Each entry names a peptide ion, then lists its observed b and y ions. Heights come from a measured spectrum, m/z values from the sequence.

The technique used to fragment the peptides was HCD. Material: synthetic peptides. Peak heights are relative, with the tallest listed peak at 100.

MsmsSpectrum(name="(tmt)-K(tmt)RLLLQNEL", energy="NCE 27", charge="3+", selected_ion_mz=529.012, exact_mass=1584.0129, mz_values=[132.102, 261.145, 375.187, 541.894, 605.924, 662.945, 727.466], intensity_values=[27, 3, 7, 17, 53, 73, 100], annotation=["y1", "y2", "y3", "b5²⁺", "b6²⁺", "b7²⁺", "b8²⁺"])

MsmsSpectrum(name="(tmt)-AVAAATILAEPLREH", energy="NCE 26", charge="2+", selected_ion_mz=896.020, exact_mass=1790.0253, mz_values=[156.077, 301.207, 400.276, 471.313, 542.350, 613.387, 651.357, 714.435, 745.920, 753.964, 780.400, 818.485, 851.437, 940.603, 964.521, 1011.640, 1077.605, 1140.683, 1178.653, 1249.690, 1320.727, 1391.764, 1490.833, 1635.963], intensity_values=[42, 30, 55, 34, 33, 31, 100, 29, 9, 31, 30, 66, 43, 36, 27, 25, 14, 56, 23, 28, 26, 30, 22, 16], annotation=["y1", "b1", "b2", "b3", "b4", "b5", "y5", "b6", "y14²⁺", "b13²⁺", "y6", "b14²⁺", "y7", "b8", "y8", "b9", "y9", "b10", "y10", "y11", "y12", "y13", "y14", "b14"])

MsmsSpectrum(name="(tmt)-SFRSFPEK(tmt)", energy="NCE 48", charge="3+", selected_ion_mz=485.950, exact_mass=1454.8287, mz_values=[301.689, 310.690, 317.202, 354.206, 375.223, 376.276, 427.740, 464.271, 476.266, 496.790, 505.318, 540.787, 570.324, 602.371, 620.372, 707.404, 749.440, 836.472], intensity_values=[19, 59, 71, 15, 1, 100, 4, 47, 3, 1, 57, 4, 2, 66, 3, 2, 6, 5], annotation=["y3²⁺", "b3²⁺", "b1", "b4²⁺", "y4²⁺", "y1", "b5²⁺", "b2", "b6²⁺", "y6²⁺", "y2", "b7²⁺", "y7²⁺", "y3", "b3", "b4", "y4", "y5"])

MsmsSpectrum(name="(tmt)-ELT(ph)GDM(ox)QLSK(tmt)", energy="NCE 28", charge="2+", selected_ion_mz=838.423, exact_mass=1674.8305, mz_values=[359.213, 376.276, 463.308, 472.297, 576.392, 653.311, 704.450, 825.359, 851.486, 1023.534, 1213.537], intensity_values=[63, 60, 47, 53, 24, 19, 17, 58, 65, 100, 7], annotation=["b1", "y1", "y2", "b2", "y3", "b3", "y4", "b5", "y5", "y7", "b8"])

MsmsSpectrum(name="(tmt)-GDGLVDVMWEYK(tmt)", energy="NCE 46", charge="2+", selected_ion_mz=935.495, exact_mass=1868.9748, mz_values=[287.192, 376.276, 402.219, 459.240, 539.339, 572.324, 668.382, 671.393, 786.419, 854.461, 885.488, 985.501, 1016.528], intensity_values=[11, 24, 59, 49, 16, 40, 6, 14, 100, 4, 14, 2, 6], annotation=["b1", "y1", "b2", "b3", "y2", "b4", "y3", "b5", "b6", "y4", "b7", "y5", "b8"])

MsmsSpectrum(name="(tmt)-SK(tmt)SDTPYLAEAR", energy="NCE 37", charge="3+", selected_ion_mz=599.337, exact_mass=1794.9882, mz_values=[175.119, 246.156, 317.202, 337.734, 375.199, 381.250, 410.222, 438.763, 446.236, 489.287, 537.813, 559.320, 619.345, 675.887, 711.406, 722.383, 740.404, 775.927, 811.445, 819.436, 920.484, 977.567, 1035.510, 1122.543, 1237.683], intensity_values=[56, 61, 4, 2, 2, 2, 1, 100, 6, 24, 4, 14, 44, 25, 19, 8, 5, 18, 15, 31, 25, 3, 2, 3, 2], annotation=["y1", "y2", "b1", "b2²⁺", "y3", "b3²⁺", "y7²⁺", "b4²⁺", "y4", "b5²⁺", "b6²⁺", "y5", "b7²⁺", "b8²⁺", "b9²⁺", "y6", "y11²⁺", "b10²⁺", "b11²⁺", "y7", "y8", "b5", "y9", "y10", "b7"])

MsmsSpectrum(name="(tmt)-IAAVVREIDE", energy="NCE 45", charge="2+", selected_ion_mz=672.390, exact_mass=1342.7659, mz_values=[148.060, 263.087, 343.254, 414.291, 420.287, 484.808, 485.328, 541.350, 584.397, 598.864, 661.315, 683.465, 760.384, 859.452, 930.489, 1001.526], intensity_values=[6, 12, 41, 39, 21, 9, 98, 5, 100, 11, 7, 28, 4, 4, 9, 18], annotation=["y1", "y2", "b1", "b2", "b6²⁺", "b7²⁺", "b3", "b8²⁺", "b4", "b9²⁺", "y5", "b5", "y6", "y7", "y8", "y9"])

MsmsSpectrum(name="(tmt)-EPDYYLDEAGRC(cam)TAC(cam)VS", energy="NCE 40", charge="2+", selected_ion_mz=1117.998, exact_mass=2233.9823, mz_values=[359.213, 456.266, 571.292, 734.356, 769.870, 853.365, 897.419, 910.387, 981.424, 1010.503, 1110.467, 1125.530, 1225.494, 1254.573, 1325.610, 1338.578], intensity_values=[100, 6, 70, 22, 2, 3, 19, 5, 14, 6, 25, 12, 6, 4, 2, 4], annotation=["b1", "b2", "b3", "b4", "b11²⁺", "y7", "b5", "y8", "y9", "b6", "y10", "b7", "y11", "b8", "b9", "y12"])

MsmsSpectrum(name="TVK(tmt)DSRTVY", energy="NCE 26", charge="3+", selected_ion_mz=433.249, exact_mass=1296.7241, mz_values=[182.081, 201.123, 279.694, 458.774, 509.298, 538.298, 549.311, 558.832, 598.845, 625.330, 673.408, 740.357], intensity_values=[10, 11, 4, 4, 6, 2, 100, 9, 6, 19, 3, 19], annotation=["y1", "b2", "b3²⁺", "b6²⁺", "b7²⁺", "y4", "y7²⁺", "b8²⁺", "y8²⁺", "y5", "b4", "y6"])

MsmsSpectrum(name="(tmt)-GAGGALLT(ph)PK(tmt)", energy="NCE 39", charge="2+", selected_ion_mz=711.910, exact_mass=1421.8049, mz_values=[287.192, 358.229, 376.276, 415.250, 472.272, 473.328, 543.309, 656.393, 769.477], intensity_values=[11, 9, 30, 5, 11, 100, 37, 36, 15], annotation=["b1", "b2", "y1", "b3", "b4", "y2", "b5", "b6", "b7"])